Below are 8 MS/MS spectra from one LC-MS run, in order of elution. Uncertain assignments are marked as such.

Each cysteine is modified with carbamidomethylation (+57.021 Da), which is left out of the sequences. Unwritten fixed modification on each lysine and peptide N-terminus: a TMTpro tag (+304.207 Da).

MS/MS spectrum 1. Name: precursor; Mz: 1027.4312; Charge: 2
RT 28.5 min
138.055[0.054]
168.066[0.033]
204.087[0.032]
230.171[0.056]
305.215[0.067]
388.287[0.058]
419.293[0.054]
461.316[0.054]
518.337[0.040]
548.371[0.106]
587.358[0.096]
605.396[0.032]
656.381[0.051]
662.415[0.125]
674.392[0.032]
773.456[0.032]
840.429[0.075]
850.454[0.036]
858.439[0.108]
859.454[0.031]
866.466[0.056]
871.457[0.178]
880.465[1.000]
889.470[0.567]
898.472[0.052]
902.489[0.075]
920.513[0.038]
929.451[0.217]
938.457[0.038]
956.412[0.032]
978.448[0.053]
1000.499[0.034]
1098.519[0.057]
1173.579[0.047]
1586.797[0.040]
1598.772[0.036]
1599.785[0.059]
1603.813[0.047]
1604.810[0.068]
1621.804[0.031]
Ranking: no confident match

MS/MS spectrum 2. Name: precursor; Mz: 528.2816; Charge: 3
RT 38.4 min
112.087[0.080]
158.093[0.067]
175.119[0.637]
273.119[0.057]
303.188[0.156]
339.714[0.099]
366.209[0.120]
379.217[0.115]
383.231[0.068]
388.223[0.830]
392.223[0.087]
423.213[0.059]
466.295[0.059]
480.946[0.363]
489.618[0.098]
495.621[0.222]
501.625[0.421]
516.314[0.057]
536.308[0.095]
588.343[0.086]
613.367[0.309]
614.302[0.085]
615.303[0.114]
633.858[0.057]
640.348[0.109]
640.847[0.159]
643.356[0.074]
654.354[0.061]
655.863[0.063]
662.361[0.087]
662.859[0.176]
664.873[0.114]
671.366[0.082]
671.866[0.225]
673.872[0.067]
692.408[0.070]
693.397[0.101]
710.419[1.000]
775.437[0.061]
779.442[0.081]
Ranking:
1) SGRTS(ph)PPLLDR (95%)
Monoisotopic mass: 1581.8201 Da; Protein: Serine/arginine repetitive matrix protein 2 (SRRM2, Q9UQ35)
Ion assignments: 112.087 is R-NH3 immonium, 158.093 is y1-NH3, 175.119 is y1, 273.119 is y2-NH3, 303.188 is b3(2+), 388.223 is b5-H3PO4(2+), 495.621 is p-H3PO4(3+), 516.314 is y4, 536.308 is internal-PPLLD, 588.343 is b3-NH3, 613.367 is y5, 692.408 is y6-H2O, 693.397 is y6-NH3, 710.419 is y6, 775.437 is b5-H3PO4, 779.442 is y7-H3PO4

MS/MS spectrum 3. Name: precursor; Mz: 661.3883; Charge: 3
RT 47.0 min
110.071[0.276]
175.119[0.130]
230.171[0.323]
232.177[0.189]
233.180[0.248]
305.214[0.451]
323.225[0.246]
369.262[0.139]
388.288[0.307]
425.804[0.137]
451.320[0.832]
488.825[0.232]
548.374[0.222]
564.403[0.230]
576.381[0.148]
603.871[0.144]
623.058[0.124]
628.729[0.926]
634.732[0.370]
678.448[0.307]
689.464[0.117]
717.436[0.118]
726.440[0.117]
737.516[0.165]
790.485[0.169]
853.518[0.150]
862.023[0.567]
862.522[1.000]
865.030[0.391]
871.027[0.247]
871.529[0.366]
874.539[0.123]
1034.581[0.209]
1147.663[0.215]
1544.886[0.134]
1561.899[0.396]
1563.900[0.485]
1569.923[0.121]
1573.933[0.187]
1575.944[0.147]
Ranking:
1) KIGS(ph)TENLK (95%)
Monoisotopic mass: 1981.1431 Da; Protein: Microtubule-associated protein tau (MAPT, P10636)
Ion assignments: 305.214 is tag ion, 369.262 is b1(2+), 425.804 is b2(2+), 451.320 is y1, 488.825 is b4-H3PO4(2+), 564.403 is y2, 603.871 is b6-H3PO4(2+), 628.729 is p-H3PO4(3+), 678.448 is y3, 717.436 is b8-H3PO4(2+), 737.516 is b1, 1034.581 is y7-H3PO4, 1147.663 is y8-H3PO4

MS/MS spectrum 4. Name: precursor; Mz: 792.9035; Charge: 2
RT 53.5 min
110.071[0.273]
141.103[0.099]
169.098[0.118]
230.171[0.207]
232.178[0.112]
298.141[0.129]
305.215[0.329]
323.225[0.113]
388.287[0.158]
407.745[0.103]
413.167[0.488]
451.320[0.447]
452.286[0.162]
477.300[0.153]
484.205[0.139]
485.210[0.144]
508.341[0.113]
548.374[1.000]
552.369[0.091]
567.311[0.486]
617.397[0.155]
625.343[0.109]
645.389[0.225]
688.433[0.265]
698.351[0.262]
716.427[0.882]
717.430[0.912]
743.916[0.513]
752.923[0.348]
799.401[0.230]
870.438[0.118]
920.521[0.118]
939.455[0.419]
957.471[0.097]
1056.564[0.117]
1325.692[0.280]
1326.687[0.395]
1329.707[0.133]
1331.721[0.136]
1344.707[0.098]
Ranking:
1) FDMTAS(ph)PK (99%)
Monoisotopic mass: 1583.7916 Da; Protein: MYND-type zinc finger-containing chromatin reader ZMYND8 (ZMYND8, Q9ULU4)
Ion assignments: 305.215 is tag ion, 451.320 is y1, 452.286 is b1, 548.374 is y2, 567.311 is b2, 617.397 is y3-H3PO4, 688.433 is y4-H3PO4, 698.351 is b3, 743.916 is p-H3PO4(2+), 799.401 is b4, 870.438 is b5, 920.521 is y6-H3PO4, 939.455 is b6-H3PO4

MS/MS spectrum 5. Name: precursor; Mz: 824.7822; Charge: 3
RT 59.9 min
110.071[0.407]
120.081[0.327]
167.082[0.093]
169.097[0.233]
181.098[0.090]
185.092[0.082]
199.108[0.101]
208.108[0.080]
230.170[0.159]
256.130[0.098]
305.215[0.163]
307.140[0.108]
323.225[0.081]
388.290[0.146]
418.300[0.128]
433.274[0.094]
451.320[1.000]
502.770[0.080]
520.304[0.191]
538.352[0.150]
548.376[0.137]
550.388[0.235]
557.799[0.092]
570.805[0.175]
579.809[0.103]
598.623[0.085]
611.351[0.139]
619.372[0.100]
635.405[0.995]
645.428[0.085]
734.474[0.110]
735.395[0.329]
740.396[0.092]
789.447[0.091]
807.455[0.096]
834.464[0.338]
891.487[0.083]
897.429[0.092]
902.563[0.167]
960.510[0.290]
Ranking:
1) GGTSQVGS(ph)PTLLSPAVPSK with an M+1 precursor (90%)
2) GGTSQVGSPTLLS(ph)PAVPSK with an M+1 precursor (5%)
Monoisotopic mass: 2470.3330 Da; Protein: Structure-specific endonuclease subunit SLX4 (SLX4, Q8IY92)
Ion assignments (first sequence): 167.082 is internal-SP-H2O, 169.097 is internal-PA, 181.098 is internal-PT-H2O, 185.092 is internal-SP, 199.108 is internal-PT, 256.130 is internal-SPA, 305.215 is tag ion, 451.320 is y1, 520.304 is b3, 538.352 is y2, 635.405 is y3, 734.474 is y4, 735.395 is b5, 834.464 is b6, 891.487 is b7, 902.563 is y6, 960.510 is b8-H3PO4

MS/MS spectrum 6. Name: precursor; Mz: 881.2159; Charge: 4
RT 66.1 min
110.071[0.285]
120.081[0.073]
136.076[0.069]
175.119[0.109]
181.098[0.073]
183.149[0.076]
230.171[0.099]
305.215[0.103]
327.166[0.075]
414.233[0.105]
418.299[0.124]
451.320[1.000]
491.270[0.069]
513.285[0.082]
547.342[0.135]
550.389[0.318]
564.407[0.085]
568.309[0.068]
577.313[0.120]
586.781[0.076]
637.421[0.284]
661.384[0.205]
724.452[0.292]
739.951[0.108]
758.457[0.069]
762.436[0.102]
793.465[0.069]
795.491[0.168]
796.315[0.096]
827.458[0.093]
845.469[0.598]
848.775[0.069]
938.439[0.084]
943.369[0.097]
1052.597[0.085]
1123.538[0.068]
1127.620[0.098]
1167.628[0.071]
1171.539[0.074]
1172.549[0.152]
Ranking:
1) LENTTPT(ph)QPLTPLHVVTQN(deam)GAEASSVK (60%)
2) LENTT(ph)PTQPLTPLHVVTQNGAEASSVK with an M+1 precursor (25%)
3) another sequence or form (15%)
Protein: Zinc finger protein 609 (ZNF609, O15014)
Ion assignments (first sequence): 110.071 is H immonium, 305.215 is tag ion, 418.299 is b1, 451.320 is y1, 547.342 is b2, 550.389 is y2, 637.421 is y3, 661.384 is b3, 724.452 is y4, 762.436 is b4, 795.491 is y5, 845.469 is b5-H2O, 1052.597 is y8, 1123.538 is b7-H2O, 1167.628 is y9

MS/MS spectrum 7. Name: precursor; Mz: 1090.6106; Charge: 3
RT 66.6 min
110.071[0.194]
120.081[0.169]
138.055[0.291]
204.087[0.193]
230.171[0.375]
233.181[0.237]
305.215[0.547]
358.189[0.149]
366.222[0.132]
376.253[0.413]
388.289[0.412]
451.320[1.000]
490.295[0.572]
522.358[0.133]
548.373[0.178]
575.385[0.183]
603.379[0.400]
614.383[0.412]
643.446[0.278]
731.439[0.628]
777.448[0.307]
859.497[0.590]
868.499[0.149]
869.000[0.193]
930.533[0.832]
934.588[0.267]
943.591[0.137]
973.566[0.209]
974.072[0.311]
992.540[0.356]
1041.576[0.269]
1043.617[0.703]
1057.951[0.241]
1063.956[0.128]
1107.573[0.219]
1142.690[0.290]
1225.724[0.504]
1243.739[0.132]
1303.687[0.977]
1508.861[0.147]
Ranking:
1) ANLQQAIVT(ph)PLKPVDNTYYK with an M+1 precursor (99%)
Monoisotopic mass: 3267.8090 Da; Protein: Targeting protein for Xklp2 (TPX2, Q9ULW0)
Ion assignments: 305.215 is tag ion, 376.253 is b1, 451.320 is y1, 490.295 is b2, 575.385 is a3, 603.379 is b3, 614.383 is y2, 643.446 is internal-PLK, 731.439 is b4, 777.448 is y3, 859.497 is b5, 868.499 is y9(2+), 869.000 is y9(2+) 13C, 930.533 is b6, 934.588 is b12-H3PO4(2+), 973.566 is y11(2+), 974.072 is y11(2+) 13C, 992.540 is y5, 1043.617 is b7, 1107.573 is y6, 1142.690 is b8, 1225.724 is b9-H3PO4, 1303.687 is y8

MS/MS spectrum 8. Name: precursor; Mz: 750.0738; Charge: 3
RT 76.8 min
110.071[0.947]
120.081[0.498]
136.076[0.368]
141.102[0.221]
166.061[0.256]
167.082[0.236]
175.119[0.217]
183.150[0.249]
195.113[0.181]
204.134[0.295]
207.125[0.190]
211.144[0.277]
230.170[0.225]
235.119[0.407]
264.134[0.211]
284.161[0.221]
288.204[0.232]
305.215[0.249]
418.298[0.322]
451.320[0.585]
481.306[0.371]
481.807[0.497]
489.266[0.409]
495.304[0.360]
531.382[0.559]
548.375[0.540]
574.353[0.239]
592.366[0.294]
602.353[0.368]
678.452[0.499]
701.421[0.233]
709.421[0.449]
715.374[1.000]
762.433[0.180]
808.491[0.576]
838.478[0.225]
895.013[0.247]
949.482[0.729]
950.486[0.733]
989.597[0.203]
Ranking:
1) LLFIS(ph)EPIPHPSNELR with an M+2 precursor (99%)
Monoisotopic mass: 2245.1833 Da; Protein: Protein DBF4 homolog A (DBF4, Q9UBU7)
Ion assignments: 110.071 is H immonium, 120.081 is F immonium, 175.119 is y1, 288.204 is y2, 305.215 is tag ion, 418.298 is b1, 531.382 is b2, 678.452 is b3, 715.374 is y6, 949.482 is y8, 950.486 is y8 13C, 989.597 is b6-H3PO4

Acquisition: Sample: Homo sapiens. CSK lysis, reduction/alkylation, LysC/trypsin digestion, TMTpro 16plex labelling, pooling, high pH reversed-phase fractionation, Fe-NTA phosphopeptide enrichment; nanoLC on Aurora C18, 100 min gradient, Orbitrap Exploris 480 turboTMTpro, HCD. Conditions of this sample: strain: HEC-50B; material: cells; time: 12 days culture; extract: phosphopeptides (Fe-NTA enrichment); mixed conditions: wild type and MAPK14 knockout, 2D monolayer and 3D spheroid; fraction: 3. Proteins were cut into peptides with trypsin. Peptides were fragmented with HCD and the spectra were recorded on Orbitrap Exploris 480.